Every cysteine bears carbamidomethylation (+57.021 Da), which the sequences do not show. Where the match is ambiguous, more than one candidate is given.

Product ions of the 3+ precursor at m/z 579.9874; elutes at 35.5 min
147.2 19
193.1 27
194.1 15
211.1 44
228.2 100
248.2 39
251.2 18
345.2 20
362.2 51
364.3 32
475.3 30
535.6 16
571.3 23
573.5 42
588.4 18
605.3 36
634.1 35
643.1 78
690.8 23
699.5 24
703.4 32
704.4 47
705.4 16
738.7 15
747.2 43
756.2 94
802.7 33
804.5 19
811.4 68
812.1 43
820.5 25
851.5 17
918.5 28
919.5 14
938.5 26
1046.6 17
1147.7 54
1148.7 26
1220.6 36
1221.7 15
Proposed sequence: VQLLHTQNTS[Formyl]LINTK 85%
Mods: formylation on S10
Theoretical neutral mass: 1736.9421 Da
Precursor error: -1.0 ppm
Measured neutral mass: 1736.940 Da
Order not shown by the fragments: V1-Q2
Peak labels: 228.2 (b_2), 756.2 (y_13++), 643.1 (y_11++), 1147.7 (y_10), 362.2 (y_3), 211.1 (b_2-NH3), 248.2 (y_2), 703.4 (y_6), 475.3 (y_4), 918.5 (y_8), 1148.7 (y_10 iso1), 820.5 (b_7), 699.5 (y_12++), 571.3 (y_5-NH3), 345.2 (y_3-NH3), 804.5 (y_7), 147.2 (y_1), 588.4 (y_5), 1046.6 (y_9), 919.5 (y_8 iso1)

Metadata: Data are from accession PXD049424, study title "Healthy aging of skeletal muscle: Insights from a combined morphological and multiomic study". This one is from Homo sapiens. Label-free proteomic profiling of healthy human skeletal muscle biopsies from two groups, to describe molecular differences in muscle under physiological conditions. The proteomes of the two groups were compared as part of a combined morphological, transcriptomic and proteomic study. Experimental condition: material: skeletal muscle biopsy; clinical group: healthy (no neuromuscular disorder); extract: whole tissue protein lysate, tryptic digest. The protease here was trypsin. Which instrument and fragmentation? Orbitrap Fusion Lumos and HCD. Expect fragment mass errors of up to 0.5 m/z.